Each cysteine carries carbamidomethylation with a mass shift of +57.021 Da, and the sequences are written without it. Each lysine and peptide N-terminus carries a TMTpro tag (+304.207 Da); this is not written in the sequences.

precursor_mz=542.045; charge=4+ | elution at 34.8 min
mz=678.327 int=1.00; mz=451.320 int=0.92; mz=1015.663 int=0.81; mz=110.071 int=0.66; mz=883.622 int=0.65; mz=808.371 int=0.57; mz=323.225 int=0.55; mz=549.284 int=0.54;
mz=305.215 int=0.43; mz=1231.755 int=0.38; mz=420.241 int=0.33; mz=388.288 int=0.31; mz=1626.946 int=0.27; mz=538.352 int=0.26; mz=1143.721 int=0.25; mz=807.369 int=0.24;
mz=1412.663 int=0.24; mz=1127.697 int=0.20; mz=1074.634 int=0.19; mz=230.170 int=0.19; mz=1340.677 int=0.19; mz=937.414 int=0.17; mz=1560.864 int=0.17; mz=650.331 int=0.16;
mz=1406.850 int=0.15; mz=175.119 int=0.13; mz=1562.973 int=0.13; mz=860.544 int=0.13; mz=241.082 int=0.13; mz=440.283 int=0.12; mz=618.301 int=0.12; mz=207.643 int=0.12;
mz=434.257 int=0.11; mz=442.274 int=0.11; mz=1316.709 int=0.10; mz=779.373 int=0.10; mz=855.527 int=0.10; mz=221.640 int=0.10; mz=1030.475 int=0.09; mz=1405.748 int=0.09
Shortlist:
1) DEEEESQMKK (almost certain)
PTMs: only the fixed ones | Elemental formula: C73[13C]21H156N16[15N]6O32S | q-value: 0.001 | Source protein: Drebrin (Dbn1, Q07266) | Measured neutral mass: 2164.151 Da | Order not shown by the fragments: E5-M8
Identified fragments:
tag ion: 305.215
b1: 420.241
y1: 451.320
b2: 549.284
a3: 650.331
b3: 678.327
a4: 779.373
b4: 807.369
y2: 883.622

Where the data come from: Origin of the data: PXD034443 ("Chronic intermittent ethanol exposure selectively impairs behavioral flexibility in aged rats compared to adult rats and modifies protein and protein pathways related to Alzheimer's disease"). Sample: Rattus norvegicus. Recorded for this sample: material: hippocampus; time: young adult (8 weeks old at start); tmt mix: ethanol gavage and water gavage rats; fraction: 15. The peptides result from digestion with trypsin. Instrument = Q Exactive HF.